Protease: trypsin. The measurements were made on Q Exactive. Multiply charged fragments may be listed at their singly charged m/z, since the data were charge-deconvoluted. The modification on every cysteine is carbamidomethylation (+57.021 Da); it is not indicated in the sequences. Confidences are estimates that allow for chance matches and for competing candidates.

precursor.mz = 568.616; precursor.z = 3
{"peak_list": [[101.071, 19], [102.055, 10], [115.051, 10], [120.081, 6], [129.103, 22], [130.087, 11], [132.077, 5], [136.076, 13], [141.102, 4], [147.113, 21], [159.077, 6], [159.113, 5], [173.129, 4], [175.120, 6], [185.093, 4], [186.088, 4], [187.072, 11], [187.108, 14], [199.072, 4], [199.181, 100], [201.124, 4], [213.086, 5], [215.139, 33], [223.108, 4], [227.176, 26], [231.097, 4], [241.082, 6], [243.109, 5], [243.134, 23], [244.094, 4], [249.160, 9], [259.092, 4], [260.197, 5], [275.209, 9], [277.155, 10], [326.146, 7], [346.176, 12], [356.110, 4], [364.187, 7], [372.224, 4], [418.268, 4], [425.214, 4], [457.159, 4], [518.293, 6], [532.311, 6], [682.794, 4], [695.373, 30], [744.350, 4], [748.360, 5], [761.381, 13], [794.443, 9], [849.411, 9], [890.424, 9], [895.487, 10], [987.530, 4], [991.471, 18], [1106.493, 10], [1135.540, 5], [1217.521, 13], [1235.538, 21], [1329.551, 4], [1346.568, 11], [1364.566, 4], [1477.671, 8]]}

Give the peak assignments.
102.055	imm. E
129.103	y1-18
130.087	y1-17
147.113	y1
199.181	a2
213.086	internal-TE-18
215.139	internal-IE-28
227.176	b2
231.097	internal-TE
241.082	internal-EE-18
243.134	internal-IE
244.094	internal-EN
259.092	internal-EE
275.209	y2
518.293	y4
682.794	y11(2+)
744.350	y6-17
761.381	y6
890.424	y7
991.471	y8
1106.493	y9
1217.521	y10-18
1235.538	y10
1346.568	y11-18
1477.671	y12

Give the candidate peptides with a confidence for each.
LIIEEDTENENEKK - confident, 99%

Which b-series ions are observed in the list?
b2.

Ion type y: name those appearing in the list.
y1, y2, y4, y6, y7, y8, y9, y10, y11 and y12.

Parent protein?
Nucleosome-remodeling factor subunit BPTF (BPTF, Q12830), residues 477 to 490.